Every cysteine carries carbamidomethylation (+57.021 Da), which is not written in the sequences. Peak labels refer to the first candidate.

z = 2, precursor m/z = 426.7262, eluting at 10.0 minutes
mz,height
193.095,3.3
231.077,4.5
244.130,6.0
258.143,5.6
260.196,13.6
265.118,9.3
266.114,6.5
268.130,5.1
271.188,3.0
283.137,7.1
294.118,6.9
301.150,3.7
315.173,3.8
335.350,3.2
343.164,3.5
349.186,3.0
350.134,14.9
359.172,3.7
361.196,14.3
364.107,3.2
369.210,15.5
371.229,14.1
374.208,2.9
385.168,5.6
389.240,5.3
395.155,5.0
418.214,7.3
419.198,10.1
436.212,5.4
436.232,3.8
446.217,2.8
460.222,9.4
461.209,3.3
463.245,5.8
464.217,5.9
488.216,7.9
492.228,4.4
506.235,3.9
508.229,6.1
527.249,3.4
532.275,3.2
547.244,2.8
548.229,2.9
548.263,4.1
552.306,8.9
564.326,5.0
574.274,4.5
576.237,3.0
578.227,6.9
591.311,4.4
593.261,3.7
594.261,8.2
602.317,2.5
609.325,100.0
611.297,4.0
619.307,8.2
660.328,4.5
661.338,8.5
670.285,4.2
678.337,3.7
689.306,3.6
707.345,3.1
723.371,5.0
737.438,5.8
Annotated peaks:
- 244.13: b2
- 260.20: y2
- 283.14: b3-H2O
- 301.15: b3
- 349.19: int(KGY)
- 350.13: int(GYE)
- 369.21: y6++
- 371.23: y3-H2O
- 389.24: y3
- 418.21: parent-NH3++
- 464.22: b4
- 552.31: y4
- 576.24: b5-NH3
- 591.31: y5-H2O
- 593.26: b5
- 609.33: y5
- 689.31: b6-NH3
Proposed sequence: DKGYELK
Confidence: almost certain
Mass error: -1.2 ppm
Intensity explained: 47%
Bonds covered: 5 of 6
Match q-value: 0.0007
Protein: Dihydrolipoyl dehydrogenase (SAMN05444388_102205, A0A1M5IQ39)
Species: Flavobacterium johnsoniae

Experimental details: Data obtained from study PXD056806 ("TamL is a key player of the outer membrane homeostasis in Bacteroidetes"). The sample was prepared from Flavobacterium johnsoniae. Experimental condition: medium: CYE medium. The proteins were cleaved with trypsin. The data come from timsTOF Pro.